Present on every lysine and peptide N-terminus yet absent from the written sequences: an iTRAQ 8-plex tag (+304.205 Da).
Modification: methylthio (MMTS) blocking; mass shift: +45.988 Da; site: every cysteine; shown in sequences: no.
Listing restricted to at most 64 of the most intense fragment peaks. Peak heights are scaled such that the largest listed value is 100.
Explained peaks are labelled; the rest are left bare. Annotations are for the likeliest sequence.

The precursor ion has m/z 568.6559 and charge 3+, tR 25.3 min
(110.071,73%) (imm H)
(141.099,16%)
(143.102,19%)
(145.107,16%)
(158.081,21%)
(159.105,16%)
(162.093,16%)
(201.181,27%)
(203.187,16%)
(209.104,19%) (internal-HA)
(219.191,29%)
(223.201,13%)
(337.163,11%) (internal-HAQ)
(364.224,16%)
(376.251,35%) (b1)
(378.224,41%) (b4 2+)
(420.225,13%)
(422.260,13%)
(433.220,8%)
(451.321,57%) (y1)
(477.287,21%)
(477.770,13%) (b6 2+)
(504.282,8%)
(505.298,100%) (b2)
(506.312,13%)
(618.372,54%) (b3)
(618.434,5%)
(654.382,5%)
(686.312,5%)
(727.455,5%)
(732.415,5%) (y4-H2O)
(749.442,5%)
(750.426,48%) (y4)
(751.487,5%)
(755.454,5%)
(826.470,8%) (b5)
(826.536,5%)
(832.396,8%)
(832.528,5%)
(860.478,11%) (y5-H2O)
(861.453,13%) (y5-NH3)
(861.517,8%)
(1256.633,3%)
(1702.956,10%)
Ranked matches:
1) AEIHAQPSDK [very high]
Monoisotopic mass: 1702.9464 Da | Error: -0.3 ppm | Intensity explained: 58% | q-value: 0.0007

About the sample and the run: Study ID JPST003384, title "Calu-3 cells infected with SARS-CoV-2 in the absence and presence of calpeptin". The material is from Homo sapiens. Sample details: strain: Calu-3; material: cells. Digestion: trypsin. Acquisition was done on TripleTOF 5600.